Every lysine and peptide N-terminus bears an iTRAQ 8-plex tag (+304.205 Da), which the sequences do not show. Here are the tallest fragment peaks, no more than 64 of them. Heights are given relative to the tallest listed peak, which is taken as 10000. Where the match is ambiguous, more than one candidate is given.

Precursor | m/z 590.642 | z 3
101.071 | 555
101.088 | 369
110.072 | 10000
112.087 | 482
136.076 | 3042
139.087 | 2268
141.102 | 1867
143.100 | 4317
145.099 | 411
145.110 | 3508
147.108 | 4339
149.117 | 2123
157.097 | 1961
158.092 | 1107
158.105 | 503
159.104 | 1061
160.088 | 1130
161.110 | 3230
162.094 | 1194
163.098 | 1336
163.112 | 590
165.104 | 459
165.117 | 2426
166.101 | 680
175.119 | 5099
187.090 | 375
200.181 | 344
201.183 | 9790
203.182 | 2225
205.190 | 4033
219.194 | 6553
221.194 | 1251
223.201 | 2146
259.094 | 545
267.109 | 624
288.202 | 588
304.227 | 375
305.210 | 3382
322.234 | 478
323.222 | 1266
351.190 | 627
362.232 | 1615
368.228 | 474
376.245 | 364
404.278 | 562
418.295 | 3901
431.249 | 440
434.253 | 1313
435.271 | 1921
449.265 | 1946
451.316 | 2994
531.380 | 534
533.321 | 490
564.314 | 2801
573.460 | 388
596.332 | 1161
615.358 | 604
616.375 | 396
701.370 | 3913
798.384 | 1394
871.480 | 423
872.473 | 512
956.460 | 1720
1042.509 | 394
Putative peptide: GSFSDTGIHEFLR, probability 0.99
Mods: only the fixed ones
Elemental formula: C72[13C]7H120N21[15N]O24
Monoisotopic mass: 1768.9051 Da
Matched intensity: 32%
Bonds covered: 11 of 12
From protein: Protein disulfide-isomerase A6 (A0A3Q1GFS4)
Measured neutral mass: 1768.904 Da
Labelled peaks:
101.071 | 555 <unknown>
101.088 | 369 <unknown>
110.072 | 10000 <H immonium>
112.087 | 482 <R-NH3 immonium>
136.076 | 3042 <unknown>
139.087 | 2268 <unknown>
141.102 | 1867 <unknown>
143.100 | 4317 <unknown>
145.099 | 411 <unknown>
145.110 | 3508 <unknown>
147.108 | 4339 <unknown>
149.117 | 2123 <unknown>
157.097 | 1961 <unknown>
158.092 | 1107 <y1-NH3>
158.105 | 503 <unknown>
159.104 | 1061 <unknown>
160.088 | 1130 <unknown>
161.110 | 3230 <unknown>
162.094 | 1194 <unknown>
163.098 | 1336 <unknown>
163.112 | 590 <unknown>
165.104 | 459 <unknown>
165.117 | 2426 <unknown>
166.101 | 680 <unknown>
175.119 | 5099 <y1>
187.090 | 375 <unknown>
200.181 | 344 <unknown>
201.183 | 9790 <unknown>
203.182 | 2225 <unknown>
205.190 | 4033 <unknown>
219.194 | 6553 <unknown>
221.194 | 1251 <unknown>
223.201 | 2146 <unknown>
259.094 | 545 <unknown>
267.109 | 624 <unknown>
288.202 | 588 <y2>
304.227 | 375 <unknown>
305.210 | 3382 <intact tag>
322.234 | 478 <unknown>
323.222 | 1266 <unknown>
351.190 | 627 <y5^2>
362.232 | 1615 <b1>
368.228 | 474 <unknown>
376.245 | 364 <unknown>
404.278 | 562 <unknown>
418.295 | 3901 <unknown>
431.249 | 440 <b2-H2O>
434.253 | 1313 <unknown>
435.271 | 1921 <y3>
449.265 | 1946 <b2>
451.316 | 2994 <unknown>
531.380 | 534 <unknown>
533.321 | 490 <unknown>
564.314 | 2801 <y4>
573.460 | 388 <unknown>
596.332 | 1161 <b3>
615.358 | 604 <unknown>
616.375 | 396 <unknown>
701.370 | 3913 <y5>
798.384 | 1394 <b5>
871.480 | 423 <y7>
872.473 | 512 <unknown>
956.460 | 1720 <b7>
1042.509 | 394 <unknown>

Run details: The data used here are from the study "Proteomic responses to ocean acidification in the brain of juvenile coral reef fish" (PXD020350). The sample is from Acanthochromis polyacanthus. Experimental condition: material: whole brain; time: juvenile, 5 weeks old; extract: protein, tryptic peptides, SCX fractionated; mixed channels: control and elevated CO2 (short-term, long-term, inter-generational) for sensitive and tolerant parental phenotypes. The protease used was trypsin. Mass spectrometer used: Q Exactive HF.